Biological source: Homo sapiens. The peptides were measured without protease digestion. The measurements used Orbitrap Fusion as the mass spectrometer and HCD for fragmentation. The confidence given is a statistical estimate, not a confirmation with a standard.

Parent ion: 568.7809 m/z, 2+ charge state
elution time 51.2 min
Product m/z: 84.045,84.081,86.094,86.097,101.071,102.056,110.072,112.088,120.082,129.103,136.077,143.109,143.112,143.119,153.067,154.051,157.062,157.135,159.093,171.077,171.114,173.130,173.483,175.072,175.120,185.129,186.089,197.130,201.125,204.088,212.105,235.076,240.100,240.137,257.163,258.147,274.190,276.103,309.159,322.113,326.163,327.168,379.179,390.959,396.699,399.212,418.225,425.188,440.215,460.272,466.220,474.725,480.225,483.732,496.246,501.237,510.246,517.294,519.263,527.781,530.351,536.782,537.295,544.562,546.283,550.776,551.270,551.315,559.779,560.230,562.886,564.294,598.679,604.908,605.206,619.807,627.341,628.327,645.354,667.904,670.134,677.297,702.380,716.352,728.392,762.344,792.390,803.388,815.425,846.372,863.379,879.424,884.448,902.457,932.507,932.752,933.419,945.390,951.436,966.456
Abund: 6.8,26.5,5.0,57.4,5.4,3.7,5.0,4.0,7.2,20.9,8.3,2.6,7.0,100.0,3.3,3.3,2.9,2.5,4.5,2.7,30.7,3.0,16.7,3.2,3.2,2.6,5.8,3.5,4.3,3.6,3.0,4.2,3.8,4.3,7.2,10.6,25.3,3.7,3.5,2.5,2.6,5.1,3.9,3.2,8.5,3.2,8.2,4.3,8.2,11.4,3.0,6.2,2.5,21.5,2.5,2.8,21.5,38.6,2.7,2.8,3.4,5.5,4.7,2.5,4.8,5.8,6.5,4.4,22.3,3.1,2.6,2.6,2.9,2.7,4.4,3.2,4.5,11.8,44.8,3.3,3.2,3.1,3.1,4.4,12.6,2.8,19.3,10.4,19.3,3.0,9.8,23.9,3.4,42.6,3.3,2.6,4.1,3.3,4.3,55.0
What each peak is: y2 (274.190); y3 (460.272); y4 (517.294); y5 (645.354); y6 (792.390); y6^2+ (396.699); y7 (879.424); y7^2+ (440.215); y8 (966.456); y8^2+ (483.732); b2 (171.114); b3 (258.147); b7 (677.297); b8 (863.379); b9^2+ (510.246); y2-17 (257.163); y5-17 (628.327); y6-64 (728.392); y7-64 (815.425); y8-64 (902.457); y8-18^2+ (474.725); b3-18 (240.137); b4-18 (327.168); b9-18^2+ (501.237); a2 (143.119); prec-18^2+ (559.779); int(SS-18) (157.062); int(LS-28) (173.130); int(SS) (175.072); int(QG) (186.089); int(LS) (201.125); int(SM(ox)) (235.076); int(M(ox)Q) (276.103); int(SSM(ox)) (322.113); imm. Q-17 (84.045); imm. L/I (86.097); imm. Q (101.071); imm. R-17 (112.088); imm. W (159.093)
What it could be:
* GLSSM(ox)QGWRV, 99%
Modifications: oxidation on M5 | Chemical formula: C48H77N15O15S | Monoisotopic mass: 1135.5444 Da | Error: +2.5 ppm | Backbone bonds with an ion: 8 of 9 | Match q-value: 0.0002 | Precursor neutral mass: 1135.547 Da